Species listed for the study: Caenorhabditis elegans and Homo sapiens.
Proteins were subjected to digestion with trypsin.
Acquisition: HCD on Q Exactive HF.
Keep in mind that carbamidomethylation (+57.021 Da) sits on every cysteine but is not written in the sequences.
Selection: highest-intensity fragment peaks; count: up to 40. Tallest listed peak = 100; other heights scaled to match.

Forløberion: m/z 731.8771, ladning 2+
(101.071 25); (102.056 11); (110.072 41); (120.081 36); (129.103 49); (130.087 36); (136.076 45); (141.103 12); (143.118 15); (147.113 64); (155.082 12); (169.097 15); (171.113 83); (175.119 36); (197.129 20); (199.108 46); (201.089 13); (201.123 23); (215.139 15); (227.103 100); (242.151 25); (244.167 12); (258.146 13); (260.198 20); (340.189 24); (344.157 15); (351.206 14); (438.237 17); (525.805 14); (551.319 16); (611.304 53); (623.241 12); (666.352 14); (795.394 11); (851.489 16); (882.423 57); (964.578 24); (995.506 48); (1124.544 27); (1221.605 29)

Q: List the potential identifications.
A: IGAPEISEDQYIK
How sure: confident, 99%

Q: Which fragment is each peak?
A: {"101.071": "imm. Q", "102.056": "imm. E", "129.103": "y1-H2O", "130.087": "y1-NH3", "136.076": "imm. Y", "141.103": "internal-AP-CO", "143.118": "a2", "147.113": "y1", "169.097": "internal-AP", "171.113": "b2", "199.108": "internal-PE-CO", "201.123": "internal-IS", "227.103": "internal-PE", "242.151": "b3", "260.198": "y2", "340.189": "internal-PEI", "551.319": "y4", "611.304": "y10^2", "666.352": "y5", "795.394": "y6", "882.423": "y7", "995.506": "y8", "1124.544": "y9", "1221.605": "y10"}